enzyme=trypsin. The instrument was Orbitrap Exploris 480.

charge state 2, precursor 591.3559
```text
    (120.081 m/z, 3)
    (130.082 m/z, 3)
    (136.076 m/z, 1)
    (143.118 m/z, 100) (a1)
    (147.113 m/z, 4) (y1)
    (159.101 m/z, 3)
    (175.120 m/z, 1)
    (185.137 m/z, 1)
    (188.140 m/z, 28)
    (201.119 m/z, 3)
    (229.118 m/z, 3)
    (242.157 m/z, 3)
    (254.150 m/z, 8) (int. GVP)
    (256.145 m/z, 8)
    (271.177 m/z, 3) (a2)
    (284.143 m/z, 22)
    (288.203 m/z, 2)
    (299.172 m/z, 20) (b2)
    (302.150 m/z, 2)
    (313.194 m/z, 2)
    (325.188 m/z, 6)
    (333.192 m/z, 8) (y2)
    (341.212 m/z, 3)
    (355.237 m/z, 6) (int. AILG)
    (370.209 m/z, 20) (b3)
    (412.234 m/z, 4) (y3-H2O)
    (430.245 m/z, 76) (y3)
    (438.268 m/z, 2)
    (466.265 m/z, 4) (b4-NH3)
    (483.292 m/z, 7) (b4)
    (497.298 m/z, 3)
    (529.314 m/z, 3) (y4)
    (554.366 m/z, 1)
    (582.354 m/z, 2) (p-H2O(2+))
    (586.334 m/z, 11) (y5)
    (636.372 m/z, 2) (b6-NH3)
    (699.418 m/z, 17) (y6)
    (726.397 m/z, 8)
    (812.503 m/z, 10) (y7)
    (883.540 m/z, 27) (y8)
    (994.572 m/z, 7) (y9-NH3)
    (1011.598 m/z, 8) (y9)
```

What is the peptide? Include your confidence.
[Carbamidomethyl]-LQAILGVPWK 90%

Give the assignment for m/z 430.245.
The signal at m/z 430.245 corresponds to y3, namely the last 3 residues (PWK), charge 1+.

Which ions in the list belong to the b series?
b2, b3 and b4.